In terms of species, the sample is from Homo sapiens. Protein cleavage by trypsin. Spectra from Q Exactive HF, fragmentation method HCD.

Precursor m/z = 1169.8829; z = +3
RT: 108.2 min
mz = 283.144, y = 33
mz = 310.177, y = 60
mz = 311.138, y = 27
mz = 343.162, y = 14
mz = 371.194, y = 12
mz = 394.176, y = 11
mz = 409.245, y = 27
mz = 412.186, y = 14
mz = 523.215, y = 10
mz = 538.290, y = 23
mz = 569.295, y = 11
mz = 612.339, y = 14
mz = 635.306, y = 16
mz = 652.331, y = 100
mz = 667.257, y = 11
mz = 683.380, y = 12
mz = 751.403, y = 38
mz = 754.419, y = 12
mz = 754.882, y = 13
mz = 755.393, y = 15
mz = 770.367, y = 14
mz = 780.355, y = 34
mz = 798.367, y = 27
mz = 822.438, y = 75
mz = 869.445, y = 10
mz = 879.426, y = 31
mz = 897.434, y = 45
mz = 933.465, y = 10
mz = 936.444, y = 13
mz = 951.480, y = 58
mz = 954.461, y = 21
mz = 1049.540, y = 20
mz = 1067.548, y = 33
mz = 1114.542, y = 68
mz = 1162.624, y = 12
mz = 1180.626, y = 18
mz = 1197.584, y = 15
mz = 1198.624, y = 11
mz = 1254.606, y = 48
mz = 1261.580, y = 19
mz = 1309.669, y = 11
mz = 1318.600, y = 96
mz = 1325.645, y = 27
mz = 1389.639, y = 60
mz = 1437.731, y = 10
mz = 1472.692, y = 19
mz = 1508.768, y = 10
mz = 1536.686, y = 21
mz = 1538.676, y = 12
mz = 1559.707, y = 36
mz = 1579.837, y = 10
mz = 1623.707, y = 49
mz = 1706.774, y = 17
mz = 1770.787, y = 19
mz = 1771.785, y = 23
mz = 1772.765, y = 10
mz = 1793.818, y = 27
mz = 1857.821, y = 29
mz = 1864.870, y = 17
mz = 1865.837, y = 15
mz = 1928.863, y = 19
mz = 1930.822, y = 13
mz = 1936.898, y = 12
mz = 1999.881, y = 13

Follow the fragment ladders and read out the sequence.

The 3+ precursor at m/z 1169.8829 corresponds to a neutral mass of 3506.627 Da.

Here is the y series, read from the C-terminus and starting from water plus a proton (19.018):
y2 310.177: +291.159 = a gap, perhaps K + Y
y3 409.245: +99.068 = V
y4 538.290: +129.045 = E
y5 652.331: +114.041 = N
y6 751.403: +99.072 = V
y7 822.438: +71.035 = A
y8 951.480: +129.042 = E
y9 1114.542: +163.062 = Y
y10 1261.580: +147.038 = M(+15.99)
y11 1318.600: +57.020 = G
y12 1389.639: +71.039 = A
y13 1536.686: +147.047 = M(+15.99)
y14 1623.707: +87.021 = S
y15 1770.787: +147.080 = F
y16 1857.821: +87.034 = S
y17 1928.863: +71.042 = A
y18 1999.881: +71.018 = A
The gap from the last y ion to the whole peptide (MH+) is 1507.75, which corresponds to a gap, not read here

The b ions, taken from the N-terminus, build up from a proton (1.007):
b2 311.138: +310.131 = a gap, perhaps F + Y
b3 412.186: +101.048 = T
b 798.367: +386.181 = a gap, not read here
b 897.434: +99.067 = V
b 954.461: +57.027 = G
b 1067.548: +113.087 = L/I
b 1180.626: +113.078 = L/I
b 1309.669: +129.043 = E
b 1437.731: +128.062 = Q
b 1508.768: +71.037 = A

Reading, N- to C-terminus: [310.131]T[386.181]VGLLEQAAASFSM(ox)AGM(ox)YEAVNEV[291.159] (unresolved stretches are given as masses). Read L as L or I.

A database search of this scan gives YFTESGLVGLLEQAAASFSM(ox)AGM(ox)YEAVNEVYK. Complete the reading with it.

YF weighs 310.132, for the gap of 310.131.
ESGL weighs 386.180, for the gap of 386.181.
YK weighs 291.158, for the gap of 291.159.
The whole peptide comes to 3506.626 Da, against 3506.627 measured.

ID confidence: 99%
Peak assignments: 283.14 a2, 310.18 y2, 311.14 b2, 343.16 int(VNE), 371.19 int(LEQ), 394.18 b3-H2O, 409.25 y3, 412.19 b3, 523.22 b4-H2O, 538.29 y4, 635.31 y5-NH3, 652.33 y5, 751.40 y6, 780.36 b7-H2O, 798.37 b7, 822.44 y7, 869.45 a8, 879.43 b8-H2O, 897.43 b8, 933.47 y8-H2O, 936.44 b9-H2O, 951.48 y8, 954.46 b9, 1049.54 b10-H2O, 1067.55 b10, 1114.54 y9, 1162.62 b11-H2O, 1180.63 b11, 1197.58 y10-CH4SO, 1254.61 y11-CH4SO, 1261.58 y10, 1309.67 b12, 1318.60 y11, 1325.65 y12-CH4SO, 1389.64 y12, 1437.73 b13, 1508.77 b14, 1536.69 y13, 1559.71 y14-CH4SO, 1623.71 y14, 1706.77 y15-CH4SO, 1770.79 y15, 1771.79 y15 isotope, 1793.82 y16-CH4SO, 1857.82 y16, 1928.86 y17, 1999.88 y18